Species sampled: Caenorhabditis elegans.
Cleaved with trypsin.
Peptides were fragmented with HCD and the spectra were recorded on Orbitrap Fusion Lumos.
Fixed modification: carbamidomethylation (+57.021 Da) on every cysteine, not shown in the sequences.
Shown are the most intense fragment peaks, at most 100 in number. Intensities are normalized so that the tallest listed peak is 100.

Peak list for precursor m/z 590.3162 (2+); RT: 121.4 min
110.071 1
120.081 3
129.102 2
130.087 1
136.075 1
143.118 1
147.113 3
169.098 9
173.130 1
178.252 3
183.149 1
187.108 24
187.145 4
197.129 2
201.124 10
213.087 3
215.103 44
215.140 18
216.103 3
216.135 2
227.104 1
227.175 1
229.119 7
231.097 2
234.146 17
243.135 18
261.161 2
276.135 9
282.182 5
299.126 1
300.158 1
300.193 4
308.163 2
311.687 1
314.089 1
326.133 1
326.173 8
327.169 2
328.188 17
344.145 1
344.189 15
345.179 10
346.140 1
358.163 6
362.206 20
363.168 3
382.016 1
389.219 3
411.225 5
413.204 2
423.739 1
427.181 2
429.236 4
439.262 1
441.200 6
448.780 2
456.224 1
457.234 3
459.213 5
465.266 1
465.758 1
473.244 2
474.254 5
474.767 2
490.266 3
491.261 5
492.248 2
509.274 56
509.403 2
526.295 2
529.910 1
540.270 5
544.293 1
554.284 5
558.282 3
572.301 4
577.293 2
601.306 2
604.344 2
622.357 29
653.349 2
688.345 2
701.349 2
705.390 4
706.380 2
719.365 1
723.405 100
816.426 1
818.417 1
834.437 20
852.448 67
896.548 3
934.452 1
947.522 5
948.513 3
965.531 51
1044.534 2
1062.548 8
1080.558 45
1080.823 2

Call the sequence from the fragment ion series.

Precursor record: m/z 590.3162 | charge 2+ | neutral mass 1178.618 Da.

y fragments, read from the C-terminus, starting with one water and one proton (19.018):
y1 147.113: +128.095 = K
y2 234.146: +87.033 = S
y3 362.206: +128.060 = Q
y4 509.274: +147.068 = F
y5 622.357: +113.083 = L/I
y6 723.405: +101.048 = T
y7 852.448: +129.043 = E
y8 965.531: +113.083 = L/I
y9 1080.558: +115.027 = D
Mass difference, last y ion to MH+: 99.07 = V

b ions: N-terminus first, starting mass one proton (1.007):
b2 215.103: +214.096 = perhaps D + V (order unknown)
b3 328.188: +113.085 = L/I
b4 457.234: +129.046 = E
b5 558.282: +101.048 = T

Spectrum assigned to VDLETIFQSK (calc. 1178.618 Da). The steps do not tell L from I, so the letters chosen there are not shown by the ladders.

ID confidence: very strong, 99%
Marked peaks: immonium F = 120.081 | y1-H2O = 129.102 | y1-NH3 = 130.087 | y1 = 147.113 | a2 = 187.108 | internal TI-CO = 187.145 | internal TI-H2O = 197.129 | internal DL-CO = 201.124 | internal ET-H2O = 213.087 | b2 = 215.103 | internal TI = 215.140 | y2-H2O = 216.135 | internal DL = 229.119 | internal ET = 231.097 | y2 = 234.146 | internal LE = 243.135 | internal IF = 261.161 | internal FQ = 276.135 | a3 = 300.193 | b3 = 328.188 | y3-NH3 = 345.179 | internal DLE = 358.163 | y3 = 362.206 | internal FQS = 363.168 | internal IFQ = 389.219 | a4 = 429.236 | b4 = 457.234 | internal DLET = 459.213 | internal TIFQ = 490.266 | y4-H2O = 491.261 | y4-NH3 = 492.248 | y4 = 509.274 | b5-H2O = 540.270 | b5 = 558.282 | y5-H2O = 604.344 | y5 = 622.357 | b6-H2O = 653.349 | y6-H2O = 705.390 | y6-NH3 = 706.380 | y6 = 723.405 | y7-H2O = 834.437 | y7 = 852.448 | y8-H2O = 947.522 | y8-NH3 = 948.513 | y8 = 965.531 | y9-H2O = 1062.548 | y9 = 1080.558